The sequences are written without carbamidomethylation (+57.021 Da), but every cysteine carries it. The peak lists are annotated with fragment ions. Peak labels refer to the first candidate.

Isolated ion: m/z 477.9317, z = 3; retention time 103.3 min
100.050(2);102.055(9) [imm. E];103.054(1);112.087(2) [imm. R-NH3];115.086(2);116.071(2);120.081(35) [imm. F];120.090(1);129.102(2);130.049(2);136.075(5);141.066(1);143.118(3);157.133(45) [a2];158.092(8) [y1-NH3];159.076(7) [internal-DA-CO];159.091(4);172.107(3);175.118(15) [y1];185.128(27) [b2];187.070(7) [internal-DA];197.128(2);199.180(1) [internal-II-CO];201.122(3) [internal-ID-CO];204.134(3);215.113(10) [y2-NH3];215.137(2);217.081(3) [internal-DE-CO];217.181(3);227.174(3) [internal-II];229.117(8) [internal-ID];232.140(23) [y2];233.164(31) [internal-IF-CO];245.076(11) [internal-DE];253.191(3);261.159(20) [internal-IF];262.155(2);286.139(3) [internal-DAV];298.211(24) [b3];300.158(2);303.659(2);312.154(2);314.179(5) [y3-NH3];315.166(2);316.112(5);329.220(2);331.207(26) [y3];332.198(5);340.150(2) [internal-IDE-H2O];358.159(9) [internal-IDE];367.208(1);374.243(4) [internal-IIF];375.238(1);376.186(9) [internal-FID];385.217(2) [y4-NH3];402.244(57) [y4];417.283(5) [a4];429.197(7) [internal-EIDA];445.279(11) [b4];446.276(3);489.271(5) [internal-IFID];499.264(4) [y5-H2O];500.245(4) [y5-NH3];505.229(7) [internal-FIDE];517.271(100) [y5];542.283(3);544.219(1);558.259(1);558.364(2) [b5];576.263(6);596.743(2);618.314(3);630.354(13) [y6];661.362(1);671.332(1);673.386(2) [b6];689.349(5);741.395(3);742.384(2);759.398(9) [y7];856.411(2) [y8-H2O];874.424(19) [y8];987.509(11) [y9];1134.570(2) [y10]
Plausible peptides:
* AIIFIDEIDAVGR 0.99
PTMs: none
Chemical formula: C65H106N16O20
Theoretical neutral mass: 1430.7769 Da
Precursor mass error: -2.6 ppm
Cleavages seen: 11 of 12
Protein: ATP-dependent zinc metalloprotease FtsH (ftsH, A0AAX1K1F0)
Location: 280-292
Neutral mass: 1430.773 Da
Order taken from the database: A1-I2

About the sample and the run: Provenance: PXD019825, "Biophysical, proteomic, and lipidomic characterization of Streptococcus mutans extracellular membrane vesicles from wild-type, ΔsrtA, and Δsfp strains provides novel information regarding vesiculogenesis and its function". Source organism: Streptococcus mutans serotype C. Conditions of this sample: material: cytoplasmic membrane; medium: Terleckyj defined medium; genotype: wild type. The proteins were cleaved with trypsin. The measurements were made on Q Exactive HF.